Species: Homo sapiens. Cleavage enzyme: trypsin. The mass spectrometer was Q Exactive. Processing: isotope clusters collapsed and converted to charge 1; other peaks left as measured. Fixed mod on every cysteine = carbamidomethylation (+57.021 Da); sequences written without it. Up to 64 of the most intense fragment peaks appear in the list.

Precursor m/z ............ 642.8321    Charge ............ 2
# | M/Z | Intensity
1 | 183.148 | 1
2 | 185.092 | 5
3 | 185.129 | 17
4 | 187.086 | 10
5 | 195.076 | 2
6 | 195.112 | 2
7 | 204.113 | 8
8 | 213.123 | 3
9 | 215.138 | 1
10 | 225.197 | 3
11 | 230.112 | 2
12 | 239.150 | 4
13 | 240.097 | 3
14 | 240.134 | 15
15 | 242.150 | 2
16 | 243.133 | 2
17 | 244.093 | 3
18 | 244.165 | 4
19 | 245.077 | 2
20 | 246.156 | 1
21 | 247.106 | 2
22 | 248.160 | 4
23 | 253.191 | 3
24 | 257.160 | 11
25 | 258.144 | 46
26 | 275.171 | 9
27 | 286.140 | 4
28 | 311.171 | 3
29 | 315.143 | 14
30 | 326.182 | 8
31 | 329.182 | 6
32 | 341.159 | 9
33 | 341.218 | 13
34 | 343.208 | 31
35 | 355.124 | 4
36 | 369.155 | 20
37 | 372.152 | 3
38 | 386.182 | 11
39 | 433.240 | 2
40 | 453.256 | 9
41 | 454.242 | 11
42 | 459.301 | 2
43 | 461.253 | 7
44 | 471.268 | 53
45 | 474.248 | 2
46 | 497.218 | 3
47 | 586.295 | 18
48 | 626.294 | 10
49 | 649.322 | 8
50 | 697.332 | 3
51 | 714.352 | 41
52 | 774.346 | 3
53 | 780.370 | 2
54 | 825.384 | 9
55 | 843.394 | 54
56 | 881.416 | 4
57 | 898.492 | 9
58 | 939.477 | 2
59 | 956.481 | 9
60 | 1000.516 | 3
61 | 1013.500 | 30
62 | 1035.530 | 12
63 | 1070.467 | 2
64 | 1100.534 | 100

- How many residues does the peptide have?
  12 residues long.

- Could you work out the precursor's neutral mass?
  By the relation M = (m/z − 1.00728) × 2, M is 1283.650 Da.

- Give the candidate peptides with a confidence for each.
  AISGLEQDQPAR (0.99)

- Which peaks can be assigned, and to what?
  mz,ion
246.156,y2
343.208,y3
471.268,y4
586.295,y5
714.352,y6
843.394,y7
956.481,y8
1013.500,y9
1100.534,y10
185.129,b2
329.182,b4
326.182,y3-NH3
453.256,y4-H2O
454.242,y4-NH3
697.332,y6-NH3
825.384,y7-H2O
311.171,b4-H2O
244.165,a3
215.138,LE-CO internal
240.134,ISG-H2O internal
243.133,LE internal
244.093,QD internal
258.144,ISG internal
372.152,QDQ internal

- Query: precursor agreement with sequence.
  Theory gives m/z 642.8308; the error is then +2.1 ppm.

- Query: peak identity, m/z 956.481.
  The ion observed at m/z 956.481 is y8. It represents the last 8 residues (LEQDQPAR), charge 1+.

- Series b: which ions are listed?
  b2 and b4.

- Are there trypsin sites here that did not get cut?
  No site was missed.